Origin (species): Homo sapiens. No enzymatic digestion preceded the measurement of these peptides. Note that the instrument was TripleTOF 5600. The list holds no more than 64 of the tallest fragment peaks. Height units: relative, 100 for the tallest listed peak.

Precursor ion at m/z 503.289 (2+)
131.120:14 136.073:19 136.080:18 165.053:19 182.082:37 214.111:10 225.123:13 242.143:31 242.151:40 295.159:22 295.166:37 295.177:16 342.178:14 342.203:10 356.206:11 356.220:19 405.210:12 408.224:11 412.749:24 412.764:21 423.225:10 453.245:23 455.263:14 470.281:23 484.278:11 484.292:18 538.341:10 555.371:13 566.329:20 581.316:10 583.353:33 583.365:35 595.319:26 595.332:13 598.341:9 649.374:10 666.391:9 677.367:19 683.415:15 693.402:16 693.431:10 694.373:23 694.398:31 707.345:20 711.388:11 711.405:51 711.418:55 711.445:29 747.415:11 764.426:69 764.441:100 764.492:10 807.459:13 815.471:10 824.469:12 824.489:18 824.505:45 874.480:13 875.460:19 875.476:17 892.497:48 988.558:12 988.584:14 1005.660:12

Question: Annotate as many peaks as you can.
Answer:
m/z 182.082: y1
m/z 295.166: y2
m/z 423.225: y3
m/z 764.426: y6
m/z 892.497: y7
m/z 242.151: b2
m/z 484.292: b4
m/z 583.353: b5
m/z 711.418: b6
m/z 356.206: b6^2
m/z 824.505: b7
m/z 412.749: b7^2
m/z 405.210: y3-H2O
m/z 747.415: y6-NH3
m/z 875.460: y7-NH3
m/z 225.123: b2-NH3
m/z 566.329: b5-NH3
m/z 693.402: b6-H2O
m/z 694.398: b6-NH3
m/z 807.459: b7-NH3
m/z 555.371: a5
m/z 683.415: a6
m/z 342.178: internal-NVQ
m/z 455.263: internal-NVQL
m/z 470.281: internal-QKNV
m/z 136.073: imm Y

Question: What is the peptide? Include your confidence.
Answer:
#1 IQKNVQLY (strong, 95%)